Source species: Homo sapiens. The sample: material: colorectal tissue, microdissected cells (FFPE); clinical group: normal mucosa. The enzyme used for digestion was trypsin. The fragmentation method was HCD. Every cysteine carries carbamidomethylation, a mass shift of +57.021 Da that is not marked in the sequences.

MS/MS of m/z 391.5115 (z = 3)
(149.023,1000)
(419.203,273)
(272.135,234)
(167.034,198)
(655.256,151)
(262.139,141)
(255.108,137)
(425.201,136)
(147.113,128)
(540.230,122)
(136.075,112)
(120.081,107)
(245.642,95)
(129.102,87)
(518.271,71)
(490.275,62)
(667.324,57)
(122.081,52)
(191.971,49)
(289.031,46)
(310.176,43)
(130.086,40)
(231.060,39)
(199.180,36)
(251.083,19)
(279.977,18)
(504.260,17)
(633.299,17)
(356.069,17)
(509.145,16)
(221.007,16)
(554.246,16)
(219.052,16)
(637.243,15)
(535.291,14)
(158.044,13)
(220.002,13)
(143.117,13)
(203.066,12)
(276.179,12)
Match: DRFVN(deam)DYDK, 99%
Modifications: deamidation on N5 | Molecular formula: C51H73N13O19 | Theoretical neutral mass: 1171.5146 Da | Mass error: -1.6 ppm | Share of listed intensity explained: 52% | Cleavages seen: 7 of 8 | From protein: Reticulocalbin-2 (RCN2, Q14257) | Location: 233-241 | Observed mass: 1171.513 Da | Residues whose order the peaks leave open: D1-R2
Annotated peaks: 120.08 -> imm F, 129.10 -> y(1)-H2O, 130.09 -> y(1)-NH3, 136.08 -> imm Y, 147.11 -> y(1), 203.07 -> int N(deam)D-CO, 231.06 -> int N(deam)D, 255.11 -> b(2)-NH3, 262.14 -> y(2), 272.14 -> b(2), 419.20 -> b(3), 425.20 -> y(3), 490.28 -> a(4), 518.27 -> b(4), 540.23 -> y(4), 633.30 -> b(5), 637.24 -> y(5)-H2O, 655.26 -> y(5)